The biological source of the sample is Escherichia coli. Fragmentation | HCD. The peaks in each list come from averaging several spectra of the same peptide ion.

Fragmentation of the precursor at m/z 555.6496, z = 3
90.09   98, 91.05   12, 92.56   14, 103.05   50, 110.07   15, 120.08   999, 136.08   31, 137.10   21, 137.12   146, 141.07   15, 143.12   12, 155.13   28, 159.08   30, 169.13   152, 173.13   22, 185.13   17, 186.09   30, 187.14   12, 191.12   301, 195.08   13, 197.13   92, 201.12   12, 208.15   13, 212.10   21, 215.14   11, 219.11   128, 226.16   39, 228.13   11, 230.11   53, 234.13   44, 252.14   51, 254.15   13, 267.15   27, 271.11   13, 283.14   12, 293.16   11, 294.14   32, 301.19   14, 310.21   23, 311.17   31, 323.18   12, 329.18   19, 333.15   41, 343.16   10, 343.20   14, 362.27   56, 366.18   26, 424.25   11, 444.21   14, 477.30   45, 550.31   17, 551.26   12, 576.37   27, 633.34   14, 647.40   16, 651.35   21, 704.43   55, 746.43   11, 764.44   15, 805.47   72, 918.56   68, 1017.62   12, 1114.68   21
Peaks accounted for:
155.13,y1+ +K[+8.0142]
226.16,y2+ +A
362.27,y3+ +K[+8.0142]
477.30,y4+ +D
576.37,y5+ +V
647.40,y6+ +A
704.43,y7+ +G
805.47,y8+ +T
918.56,y9+ +L
1017.62,y10+ +V
1114.68,y11+ +P
219.11,b2+ +AF
366.18,b3+ +F
551.26,b5+ +AN
137.12,y1-H2O+
208.15,y2-H2O+
173.13,y3-NH3++
191.12,a2+
141.07,TG-H2O internal
159.08,TG internal
169.13,PV-CO internal
186.09,AN internal
187.14,LT-CO internal
197.13,PV internal
212.10,NP internal
215.14,LT internal
228.13,GAV internal
230.11,TGA internal
252.14,DK[+8.0142] internal
283.14,ANP internal
310.21,PVL internal
311.17,NPV internal
323.18,DK[+8.0142]A internal
329.18,TGAV internal
333.15,FAN internal
343.16,GAVD internal
343.20,LTGA internal
424.25,NPVL internal
120.08,imm. F
Interpretation: AFFANPVLTGAVDK[+8.0142]AK[+8.0142] [confident]
Formula: C65[13C]12H121N15[15N]4O21
Calculated monoisotopic mass: 1663.9268 Da
Matched intensity: 84%
Backbone bonds with an ion: 13 of 15
Protein match: 2,3-bisphosphoglycerate-independent phosphoglycerate mutase (gpmI, P37689)
Protein positions: 92-107
Organism: Escherichia coli